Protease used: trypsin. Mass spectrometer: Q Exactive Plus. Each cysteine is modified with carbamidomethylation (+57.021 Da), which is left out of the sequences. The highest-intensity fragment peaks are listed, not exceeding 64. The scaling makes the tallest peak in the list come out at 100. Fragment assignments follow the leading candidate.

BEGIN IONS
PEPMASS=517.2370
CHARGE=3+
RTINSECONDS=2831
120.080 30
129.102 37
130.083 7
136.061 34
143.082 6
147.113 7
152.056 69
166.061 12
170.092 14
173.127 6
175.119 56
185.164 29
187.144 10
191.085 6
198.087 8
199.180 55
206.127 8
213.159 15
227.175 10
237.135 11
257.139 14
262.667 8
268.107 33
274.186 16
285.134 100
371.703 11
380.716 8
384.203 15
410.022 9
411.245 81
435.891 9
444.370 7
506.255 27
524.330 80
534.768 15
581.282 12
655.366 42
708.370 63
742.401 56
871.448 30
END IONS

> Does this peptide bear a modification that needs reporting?
Yes: phosphorylation on S5.

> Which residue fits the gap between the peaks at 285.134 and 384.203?
A residue mass of 99.068, that of valine (V), matches the observed gap of 99.069.

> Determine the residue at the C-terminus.
Arginine [R].

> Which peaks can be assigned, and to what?
  175.119 y1 +R
  274.186 y2 +V
  411.245 y3 +H
  206.127 y3²⁺
  524.330 y4 +L
  262.667 y4²⁺
  655.366 y5 +M
  742.401 y6 +S
  371.703 y6²⁺
  871.448 y7 +E
  285.134 b2 +FH
  384.203 b3 +V
  506.255 y9-H3PO4²⁺
  534.768 y10-H3PO4²⁺
  581.282 b6-H3PO4
  257.139 a2
  237.135 internal HV
  120.080 imm(F)

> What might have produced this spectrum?
FHVGS(ph)AESMLHVR, 0.99

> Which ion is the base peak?
m/z 285.134 is labelled b2, which refers to the first 2 residues (FH), charge 1+.

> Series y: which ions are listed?
y1, y2, y3, y4, y5, y6 and y7.